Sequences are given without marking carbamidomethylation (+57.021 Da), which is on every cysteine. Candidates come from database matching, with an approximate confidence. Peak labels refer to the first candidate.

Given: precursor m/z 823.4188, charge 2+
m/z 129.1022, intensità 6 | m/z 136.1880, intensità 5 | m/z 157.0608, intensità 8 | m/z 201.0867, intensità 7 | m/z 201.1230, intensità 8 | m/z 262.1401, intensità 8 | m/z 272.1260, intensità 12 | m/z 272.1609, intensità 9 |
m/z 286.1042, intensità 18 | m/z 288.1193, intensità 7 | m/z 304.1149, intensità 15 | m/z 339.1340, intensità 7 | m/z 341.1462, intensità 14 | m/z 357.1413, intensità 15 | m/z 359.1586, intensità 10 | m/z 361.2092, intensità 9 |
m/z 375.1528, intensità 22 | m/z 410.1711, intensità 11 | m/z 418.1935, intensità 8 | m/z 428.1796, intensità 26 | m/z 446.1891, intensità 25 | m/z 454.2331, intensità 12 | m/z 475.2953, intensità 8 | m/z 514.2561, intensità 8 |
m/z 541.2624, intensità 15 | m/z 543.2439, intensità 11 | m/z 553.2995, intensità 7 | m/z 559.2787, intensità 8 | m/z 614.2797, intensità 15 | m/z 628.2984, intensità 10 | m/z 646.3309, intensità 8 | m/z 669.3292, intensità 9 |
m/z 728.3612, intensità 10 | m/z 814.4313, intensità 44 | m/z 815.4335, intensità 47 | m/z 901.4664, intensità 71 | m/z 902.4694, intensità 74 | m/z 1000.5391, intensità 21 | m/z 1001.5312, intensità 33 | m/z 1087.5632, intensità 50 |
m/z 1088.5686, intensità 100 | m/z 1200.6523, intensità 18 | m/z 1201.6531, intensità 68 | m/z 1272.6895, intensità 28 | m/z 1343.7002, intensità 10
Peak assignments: 902.47 = y9 13C | 901.47 = y9 | 1087.56 = y11 | 814.43 = y8 | 428.18 = b5-H2O | 446.19 = b5 | 375.15 = b4 | 1000.54 = y10 | 1200.65 = y12 | 286.10 = b3-H2O | 541.26 = b6-H2O | 304.11 = b3 | 357.14 = b4-H2O | 341.15 = internal-PAGD | 272.13 = internal-EAA | 454.23 = internal-PAGDI | 359.16 = internal-SEAA | 628.30 = b7-H2O | 272.16 = internal-ALS | 361.21 = y3 | 157.06 = b2-H2O | 418.19 = a5 | 559.28 = b6 | 201.12 = internal-LS | 262.14 = y2 | 288.12 = internal-SEA | 553.30 = internal-PAGDIV | 201.09 = internal-EA | 129.10 = y1-H2O
Match: SSEAALSVSPAGDIVDK (confidence 99%)
Modifications: none | Elemental formula: C69H116N18O28 | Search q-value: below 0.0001 | Order not shown by the fragments: S1-E3, P10-I14, D16-K17

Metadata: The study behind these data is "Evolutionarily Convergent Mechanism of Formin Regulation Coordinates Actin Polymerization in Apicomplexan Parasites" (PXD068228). Taxon: Toxoplasma gondii ME49. The sample: strain: ME49; extract: in-gel tryptic digest. The peptides result from digestion with trypsin. MS/MS acquired on Orbitrap Eclipse.